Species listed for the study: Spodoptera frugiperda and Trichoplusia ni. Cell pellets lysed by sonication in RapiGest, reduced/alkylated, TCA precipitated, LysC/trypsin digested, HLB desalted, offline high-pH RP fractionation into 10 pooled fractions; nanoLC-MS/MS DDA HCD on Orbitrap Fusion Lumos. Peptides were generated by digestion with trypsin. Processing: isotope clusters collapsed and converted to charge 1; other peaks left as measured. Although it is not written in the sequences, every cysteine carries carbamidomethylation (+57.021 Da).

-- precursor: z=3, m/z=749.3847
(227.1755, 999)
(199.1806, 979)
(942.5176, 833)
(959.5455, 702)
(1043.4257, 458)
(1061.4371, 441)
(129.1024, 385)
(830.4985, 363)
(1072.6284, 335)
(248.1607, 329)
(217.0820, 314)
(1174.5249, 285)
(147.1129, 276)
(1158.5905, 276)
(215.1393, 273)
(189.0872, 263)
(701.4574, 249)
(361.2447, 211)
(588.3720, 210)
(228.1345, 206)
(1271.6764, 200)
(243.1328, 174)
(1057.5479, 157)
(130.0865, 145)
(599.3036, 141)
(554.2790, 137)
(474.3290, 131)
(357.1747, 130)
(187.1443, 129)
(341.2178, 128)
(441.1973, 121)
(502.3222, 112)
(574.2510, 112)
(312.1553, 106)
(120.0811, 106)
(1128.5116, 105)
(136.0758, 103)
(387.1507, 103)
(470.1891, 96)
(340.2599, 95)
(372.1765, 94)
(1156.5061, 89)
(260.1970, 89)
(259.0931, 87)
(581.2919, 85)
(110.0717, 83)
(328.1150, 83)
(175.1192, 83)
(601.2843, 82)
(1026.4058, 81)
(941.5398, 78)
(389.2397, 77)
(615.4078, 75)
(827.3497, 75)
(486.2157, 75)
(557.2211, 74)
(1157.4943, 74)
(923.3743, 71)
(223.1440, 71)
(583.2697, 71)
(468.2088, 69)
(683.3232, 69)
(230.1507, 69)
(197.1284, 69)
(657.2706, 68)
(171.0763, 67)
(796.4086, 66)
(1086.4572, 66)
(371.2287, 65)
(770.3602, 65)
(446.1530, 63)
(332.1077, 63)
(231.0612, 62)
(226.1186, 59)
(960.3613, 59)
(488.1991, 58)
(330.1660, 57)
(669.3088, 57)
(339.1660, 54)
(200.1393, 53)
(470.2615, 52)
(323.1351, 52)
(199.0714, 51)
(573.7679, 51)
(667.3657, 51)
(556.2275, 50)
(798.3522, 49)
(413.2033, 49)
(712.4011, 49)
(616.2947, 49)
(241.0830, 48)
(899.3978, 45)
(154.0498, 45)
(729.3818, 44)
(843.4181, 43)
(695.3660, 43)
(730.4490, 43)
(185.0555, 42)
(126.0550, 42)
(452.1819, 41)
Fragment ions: 227.1755 -> int LI; 199.1806 -> int LI-CO; 942.5176 -> y8-NH3; 959.5455 -> y8; 1043.4257 -> b10-H2O; 1061.4371 -> b10; 129.1024 -> y1-H2O; 830.4985 -> y7; 1072.6284 -> y9; 248.1607 -> y2; 217.0820 -> b2; 1174.5249 -> b11; 147.1129 -> y1; 215.1393 -> int TL; 189.0872 -> a2; 701.4574 -> y6; 361.2447 -> y3; 588.3720 -> y5; 228.1345 -> int LN; 243.1328 -> int IE; 130.0865 -> y1-NH3; 474.3290 -> y4; 357.1747 -> int ELN; 187.1443 -> int TL-CO; 341.2178 -> int LNL; 574.2510 -> b5; 312.1553 -> int DTL-H2O; 387.1507 -> int PSSD; 372.1765 -> int IEE; 1156.5061 -> b11-H2O; 259.0931 -> int EE; 601.2843 -> int PSSDTL; 941.5398 -> y8-H2O; 827.3497 -> b8-H2O; 557.2211 -> b5-NH3; 1157.4943 -> b11-NH3; 230.1507 -> y2-H2O; 197.1284 -> int TL-H2O; 446.1530 -> b4; 332.1077 -> b3; 488.1991 -> int PSSDT; 330.1660 -> int DTL; 339.1660 -> int ELN-H2O; 200.1393 -> int LN-CO; 470.2615 -> int ELNL; 199.0714 -> b2-H2O; 241.0830 -> int EE-H2O
Call: SEDNKPSSDTLIEELNLLTK, probability 99%
Molecular formula: C95H160N24O38 | Precursor mass error: -0.1 ppm | Explained intensity: 72% | Bonds covered: 14 of 19 | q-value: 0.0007 | Neutral mass: 2245.132 Da